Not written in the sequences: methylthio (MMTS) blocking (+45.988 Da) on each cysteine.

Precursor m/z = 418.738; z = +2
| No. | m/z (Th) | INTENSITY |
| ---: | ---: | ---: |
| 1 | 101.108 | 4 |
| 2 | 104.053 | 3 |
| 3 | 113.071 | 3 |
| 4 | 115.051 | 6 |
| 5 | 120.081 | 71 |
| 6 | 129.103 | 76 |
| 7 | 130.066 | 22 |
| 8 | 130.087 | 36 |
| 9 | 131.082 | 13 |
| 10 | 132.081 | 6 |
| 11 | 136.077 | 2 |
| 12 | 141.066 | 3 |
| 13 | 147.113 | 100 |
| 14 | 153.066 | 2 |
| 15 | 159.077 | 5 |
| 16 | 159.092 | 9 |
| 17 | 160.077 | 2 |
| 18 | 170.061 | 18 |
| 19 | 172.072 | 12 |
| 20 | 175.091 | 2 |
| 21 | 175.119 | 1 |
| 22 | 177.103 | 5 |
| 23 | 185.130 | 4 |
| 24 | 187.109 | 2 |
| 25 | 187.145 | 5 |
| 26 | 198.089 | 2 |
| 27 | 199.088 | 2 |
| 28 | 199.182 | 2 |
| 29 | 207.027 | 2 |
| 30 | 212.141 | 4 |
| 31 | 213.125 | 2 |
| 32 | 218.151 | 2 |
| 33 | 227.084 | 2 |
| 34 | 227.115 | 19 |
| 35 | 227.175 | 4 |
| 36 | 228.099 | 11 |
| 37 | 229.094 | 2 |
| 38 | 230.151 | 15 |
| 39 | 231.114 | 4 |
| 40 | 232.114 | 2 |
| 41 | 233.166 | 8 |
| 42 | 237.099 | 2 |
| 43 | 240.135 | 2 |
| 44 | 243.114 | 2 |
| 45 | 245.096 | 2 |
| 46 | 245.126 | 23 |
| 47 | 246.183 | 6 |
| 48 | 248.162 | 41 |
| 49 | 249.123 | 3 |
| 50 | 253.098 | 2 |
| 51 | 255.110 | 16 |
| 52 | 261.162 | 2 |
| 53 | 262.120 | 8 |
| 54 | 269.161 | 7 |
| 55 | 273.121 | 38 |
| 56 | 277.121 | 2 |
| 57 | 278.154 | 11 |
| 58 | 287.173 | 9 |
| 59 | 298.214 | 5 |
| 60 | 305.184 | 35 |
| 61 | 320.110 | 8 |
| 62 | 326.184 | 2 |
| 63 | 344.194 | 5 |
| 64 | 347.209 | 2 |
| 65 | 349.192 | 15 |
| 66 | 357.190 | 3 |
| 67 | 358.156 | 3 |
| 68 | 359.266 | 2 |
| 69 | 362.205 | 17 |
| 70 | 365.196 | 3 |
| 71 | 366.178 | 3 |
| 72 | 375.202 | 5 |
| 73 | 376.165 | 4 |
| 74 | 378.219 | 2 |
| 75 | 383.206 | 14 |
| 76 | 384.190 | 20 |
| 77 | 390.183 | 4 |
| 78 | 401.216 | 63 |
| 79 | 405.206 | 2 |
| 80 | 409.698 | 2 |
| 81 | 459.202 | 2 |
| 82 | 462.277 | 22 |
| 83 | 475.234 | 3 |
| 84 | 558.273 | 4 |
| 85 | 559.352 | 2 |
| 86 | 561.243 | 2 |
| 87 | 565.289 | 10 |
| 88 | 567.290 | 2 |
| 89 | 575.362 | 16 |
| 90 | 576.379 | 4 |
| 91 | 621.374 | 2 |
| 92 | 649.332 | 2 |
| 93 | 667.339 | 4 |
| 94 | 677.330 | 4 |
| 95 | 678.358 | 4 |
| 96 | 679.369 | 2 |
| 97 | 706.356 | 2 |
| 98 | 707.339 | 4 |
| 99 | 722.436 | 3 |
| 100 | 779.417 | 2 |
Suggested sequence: GGFIIAMK (very strong)
Molecular formula: C39H65N9O9S
Calculated monoisotopic mass: 835.4626 Da
Bond coverage: 6 of 7
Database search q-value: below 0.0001
Protein's organism: Saccharomyces cerevisiae
Observed mass: 835.461 Da
Stretches of unproven order: none
Assignments:
ion	m/z
immonium K	101.11
immonium M	104.05
b2	115.05
immonium F	120.08
y1-H2O	129.10
y1-NH3	130.09
y1	147.11
b3	262.12
y2	278.15
int(IIA)	298.21
a4	347.21
y3	349.19
b4-H2O	357.19
b4	375.20
y4	462.28
y5	575.36
y6	722.44

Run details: Material from Saccharomyces cerevisiae was analysed. The study screens AMPylated (and phosphorylated) proteins in yeast mitochondria from wild-type cells and cells lacking the SelO-family AMPylase Fmp40. Percoll-purified mitochondria from both strains were analysed label-free, alongside Trx3-myc pull-downs from both backgrounds. A role for Atp16 serine 29 modification in ATP synthase coupling was then tested with point mutants. Recorded for this sample: material: mitochondria; method: Orbitrap Exploris 480, DDA positive mode. Proteolytic enzyme: trypsin.